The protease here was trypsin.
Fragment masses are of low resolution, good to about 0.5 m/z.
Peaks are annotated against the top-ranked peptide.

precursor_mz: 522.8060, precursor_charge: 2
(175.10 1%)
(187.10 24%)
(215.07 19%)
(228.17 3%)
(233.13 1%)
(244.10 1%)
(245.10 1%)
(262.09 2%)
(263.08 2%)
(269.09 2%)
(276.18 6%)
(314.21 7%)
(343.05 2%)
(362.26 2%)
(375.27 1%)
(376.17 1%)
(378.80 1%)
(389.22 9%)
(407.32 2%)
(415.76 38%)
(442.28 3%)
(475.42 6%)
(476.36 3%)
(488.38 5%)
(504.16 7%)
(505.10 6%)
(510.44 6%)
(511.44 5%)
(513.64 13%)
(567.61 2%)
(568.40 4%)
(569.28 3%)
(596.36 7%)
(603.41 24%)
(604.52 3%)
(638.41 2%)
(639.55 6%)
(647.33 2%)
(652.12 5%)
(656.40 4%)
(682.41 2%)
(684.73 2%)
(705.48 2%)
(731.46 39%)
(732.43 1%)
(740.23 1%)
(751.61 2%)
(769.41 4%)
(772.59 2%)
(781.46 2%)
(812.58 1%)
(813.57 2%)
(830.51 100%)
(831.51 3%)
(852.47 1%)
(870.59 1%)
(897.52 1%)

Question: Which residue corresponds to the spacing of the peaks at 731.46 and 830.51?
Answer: Gap 99.05: valine (V), residue mass 99.07.

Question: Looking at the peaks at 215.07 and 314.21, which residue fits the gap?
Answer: Measured gap 99.14 versus residue mass 99.07: a match to valine (V).

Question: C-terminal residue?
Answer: R = arginine.

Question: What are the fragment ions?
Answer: 276.18 = y2 | 389.22 = y3 | 488.38 = y4 | 603.41 = y5 | 731.46 = y6 | 830.51 = y7 | 415.76 = y7 2+ | 215.07 = b2 | 314.21 = b3 | 442.28 = b4 | 656.40 = b6 | 769.41 = b7 | 638.41 = b6-H2O | 187.10 = a2 | 513.64 = parent-H2O 2+ | 604.52 = y5 isotope | 732.43 = y6 isotope | 831.51 = y7 isotope

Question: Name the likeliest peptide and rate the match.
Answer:
#1 TIVQDVLTR (prob. 0.99)